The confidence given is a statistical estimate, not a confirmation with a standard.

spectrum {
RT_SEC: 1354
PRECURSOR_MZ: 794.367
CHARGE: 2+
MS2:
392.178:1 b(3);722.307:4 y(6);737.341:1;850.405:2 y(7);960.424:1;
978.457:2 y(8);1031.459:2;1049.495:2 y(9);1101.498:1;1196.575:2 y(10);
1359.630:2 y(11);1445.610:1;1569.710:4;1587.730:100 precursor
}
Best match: DIYFAQKPDYDGR (fairly high)
Modified residues: none | Formula: C72H102N18O23 | Bonds covered: 6 of 12 | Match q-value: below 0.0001 | Source protein: GST N-terminal domain-containing protein (PDIGIT_LOCUS15288, A0A9W4UU32) | Position in protein: 157-169 | Organism: Periconia digitata

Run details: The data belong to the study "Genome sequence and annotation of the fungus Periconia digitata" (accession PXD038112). The specimen is from Periconia digitata. Recorded for this sample: strain: Y3 (CNCM I-4278); material: mycelium. Enzyme: trypsin. MS used: timsTOF Pro.